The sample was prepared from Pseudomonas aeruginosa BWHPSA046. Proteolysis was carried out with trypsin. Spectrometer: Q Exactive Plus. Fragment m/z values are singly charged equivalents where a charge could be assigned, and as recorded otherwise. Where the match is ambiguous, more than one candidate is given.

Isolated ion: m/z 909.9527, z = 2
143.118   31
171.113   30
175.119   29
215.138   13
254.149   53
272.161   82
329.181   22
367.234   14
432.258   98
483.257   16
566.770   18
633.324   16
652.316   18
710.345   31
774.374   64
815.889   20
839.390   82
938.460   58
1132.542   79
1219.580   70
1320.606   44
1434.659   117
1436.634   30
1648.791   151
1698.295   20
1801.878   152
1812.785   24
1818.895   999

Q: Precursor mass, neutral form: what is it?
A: The m/z less the proton mass (1.00728), all multiplied by 2, is 1817.891 Da.

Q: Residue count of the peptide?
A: Length: 16 residues.

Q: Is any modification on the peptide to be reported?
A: Yes, it carries carbamidomethylation on H8.

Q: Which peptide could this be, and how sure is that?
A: GITINTSH[Carbamidomethyl]VEYDSAVR
Estimated probability: 0.90

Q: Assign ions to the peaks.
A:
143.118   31 a2
171.113   30 b2
175.119   29 y1
215.138   13 internal IT
254.149   53 b3-H2O
272.161   82 b3
329.181   22 internal TIN
367.234   14 b4-H2O
432.258   98 y4
483.257   16 none
566.770   18 y9²⁺
633.324   16 none
652.316   18 none
710.345   31 y6
774.374   64 y13²⁺
815.889   20 y14-H2O²⁺
839.390   82 y7
938.460   58 y8
1132.542   79 y9
1219.580   70 y10
1320.606   44 y11
1434.659   117 y12
1436.634   30 none
1648.791   151 y14
1698.295   20 none
1801.878   152 none
1812.785   24 none
1818.895   999 precursor

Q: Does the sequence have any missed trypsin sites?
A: No, none.